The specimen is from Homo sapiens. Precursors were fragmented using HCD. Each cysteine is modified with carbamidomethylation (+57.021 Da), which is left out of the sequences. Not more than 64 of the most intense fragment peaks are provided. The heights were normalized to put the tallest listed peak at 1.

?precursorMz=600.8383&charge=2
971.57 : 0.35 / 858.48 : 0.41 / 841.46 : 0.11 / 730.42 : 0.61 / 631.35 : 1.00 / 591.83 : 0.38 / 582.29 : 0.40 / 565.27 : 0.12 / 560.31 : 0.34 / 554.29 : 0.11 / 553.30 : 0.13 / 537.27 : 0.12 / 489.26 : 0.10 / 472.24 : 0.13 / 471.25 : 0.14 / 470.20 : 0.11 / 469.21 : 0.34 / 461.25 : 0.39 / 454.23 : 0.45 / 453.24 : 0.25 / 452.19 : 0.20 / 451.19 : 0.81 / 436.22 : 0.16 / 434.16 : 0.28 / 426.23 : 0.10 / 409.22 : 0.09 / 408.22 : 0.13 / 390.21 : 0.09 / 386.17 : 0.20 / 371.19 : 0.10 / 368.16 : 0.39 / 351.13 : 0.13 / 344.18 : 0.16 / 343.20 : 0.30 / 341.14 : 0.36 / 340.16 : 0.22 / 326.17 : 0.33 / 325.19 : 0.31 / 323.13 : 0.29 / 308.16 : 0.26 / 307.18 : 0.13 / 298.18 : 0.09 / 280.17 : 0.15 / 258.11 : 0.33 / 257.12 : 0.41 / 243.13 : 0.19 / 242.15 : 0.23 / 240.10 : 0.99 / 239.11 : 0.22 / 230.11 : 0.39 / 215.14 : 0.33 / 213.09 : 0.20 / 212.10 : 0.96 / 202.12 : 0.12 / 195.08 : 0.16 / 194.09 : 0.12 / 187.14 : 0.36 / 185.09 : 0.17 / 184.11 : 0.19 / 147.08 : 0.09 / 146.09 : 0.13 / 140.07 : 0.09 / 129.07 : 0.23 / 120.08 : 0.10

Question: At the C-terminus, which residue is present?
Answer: R, arginine.

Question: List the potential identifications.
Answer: QTLQVAVATGGR (99%)

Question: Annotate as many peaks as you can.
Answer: {"int TL-CO": 187.14, "a_2": 202.12, "b_2-H2O": 212.10, "b_2-NH3": 213.09, "int TL": 215.14, "b_2": 230.11, "int LQ": 242.15, "y_7-H2O^2": 307.18, "b_3-H2O": 325.19, "b_3-NH3": 326.17, "b_3": 343.20, "y_4": 390.21, "b_4-H2O": 453.24, "b_4-NH3": 454.23, "y_5": 461.25, "b_4": 471.25, "b_5-NH3": 553.30, "y_6": 560.31, "prec-H2O^2": 591.83, "y_7": 631.35, "y_8": 730.42, "y_9-NH3": 841.46, "y_9": 858.48, "y_10": 971.57}

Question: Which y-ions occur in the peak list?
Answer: y4, y5, y6, y7, y8, y9 and y10.